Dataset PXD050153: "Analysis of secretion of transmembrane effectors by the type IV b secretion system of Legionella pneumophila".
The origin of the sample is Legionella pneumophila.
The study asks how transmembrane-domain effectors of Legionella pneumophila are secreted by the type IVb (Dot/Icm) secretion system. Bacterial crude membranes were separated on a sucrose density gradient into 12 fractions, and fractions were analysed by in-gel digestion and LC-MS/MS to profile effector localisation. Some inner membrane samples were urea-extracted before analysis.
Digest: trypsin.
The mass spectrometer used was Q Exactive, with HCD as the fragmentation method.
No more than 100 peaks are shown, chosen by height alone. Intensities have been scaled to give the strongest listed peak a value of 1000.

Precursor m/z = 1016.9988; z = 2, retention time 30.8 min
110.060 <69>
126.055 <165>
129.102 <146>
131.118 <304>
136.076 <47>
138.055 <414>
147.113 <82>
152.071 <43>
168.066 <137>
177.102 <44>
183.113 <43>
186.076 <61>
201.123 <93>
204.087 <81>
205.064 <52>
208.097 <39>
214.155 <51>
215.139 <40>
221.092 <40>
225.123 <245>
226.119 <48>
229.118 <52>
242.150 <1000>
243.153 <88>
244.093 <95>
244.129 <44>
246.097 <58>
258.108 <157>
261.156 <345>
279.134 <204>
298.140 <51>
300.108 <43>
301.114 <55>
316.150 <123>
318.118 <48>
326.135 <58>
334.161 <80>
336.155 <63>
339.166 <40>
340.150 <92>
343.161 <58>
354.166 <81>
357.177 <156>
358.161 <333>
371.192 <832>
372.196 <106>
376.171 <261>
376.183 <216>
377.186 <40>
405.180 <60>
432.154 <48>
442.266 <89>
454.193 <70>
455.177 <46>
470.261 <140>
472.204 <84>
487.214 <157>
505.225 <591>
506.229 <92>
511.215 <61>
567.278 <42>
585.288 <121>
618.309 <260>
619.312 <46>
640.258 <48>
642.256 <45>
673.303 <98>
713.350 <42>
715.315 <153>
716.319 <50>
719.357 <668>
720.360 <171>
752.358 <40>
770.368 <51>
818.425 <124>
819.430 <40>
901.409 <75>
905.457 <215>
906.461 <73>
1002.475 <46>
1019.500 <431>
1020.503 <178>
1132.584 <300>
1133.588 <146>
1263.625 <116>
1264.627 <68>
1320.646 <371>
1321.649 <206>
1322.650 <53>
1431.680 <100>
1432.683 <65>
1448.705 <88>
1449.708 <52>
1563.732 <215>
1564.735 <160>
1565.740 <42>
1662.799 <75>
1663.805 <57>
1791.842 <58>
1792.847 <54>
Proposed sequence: LQEVDQGMINSVTIEDNK
Posterior probability: 0.99
Mods: none; Monoisotopic mass: 2031.9783 Da; Precursor error: +2.3 ppm; Bond coverage: 16 of 17; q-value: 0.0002; Source protein: ATP-dependent zinc metalloprotease FtsH (ftsH, A0AAN5T7W4); Residues: 41-58; Species: Legionella pneumophila; Measured neutral mass: 2031.983 Da; Cleavage: one end was not made by the enzyme
Annotation: 129.102 = y1-H2O, 147.113 = y1, 183.113 = internal VT-H2O, 201.123 = internal VT, 214.155 = a2, 215.139 = internal TI, 225.123 = b2-NH3, 229.118 = internal EV, 242.150 = b2, 243.153 = b2 isotope, 244.093 = internal DQ, 244.129 = y2-NH3, 258.108 = internal QE, 261.156 = y2, 301.114 = internal DQG, 339.166 = internal QEV-H2O, 340.150 = internal IED-H2O, 343.161 = internal VDQ, 354.166 = b3-NH3, 357.177 = internal QEV, 358.161 = internal IED, 371.192 = b3, 372.196 = b3 isotope, 376.183 = y3, 377.186 = y3 isotope, 432.154 = internal DQGM, 442.266 = a4, 470.261 = b4, 472.204 = internal QEVD, 487.214 = y4-H2O, 505.225 = y4, 506.229 = y4 isotope, 567.278 = b5-H2O, 585.288 = b5, 618.309 = y5, 619.312 = y5 isotope, 713.350 = b6, 719.357 = y6, 720.360 = y6 isotope, 752.358 = b7-H2O, 770.368 = b7, 818.425 = y7, 819.430 = y7 isotope, 901.409 = b8, 905.457 = y8, 906.461 = y8 isotope, 1002.475 = y9-NH3, 1019.500 = y9, 1020.503 = y9 isotope, 1132.584 = y10, 1133.588 = y10 isotope, 1263.625 = y11, 1264.627 = y11 isotope, 1320.646 = y12, 1321.649 = y12 isotope, 1322.650 = y12 2nd isotope, 1431.680 = y13-NH3, 1432.683 = y13-NH3 isotope, 1448.705 = y13, 1449.708 = y13 isotope, 1563.732 = y14, 1564.735 = y14 isotope, 1565.740 = y14 2nd isotope, 1662.799 = y15, 1663.805 = y15 isotope, 1791.842 = y16, 1792.847 = y16 isotope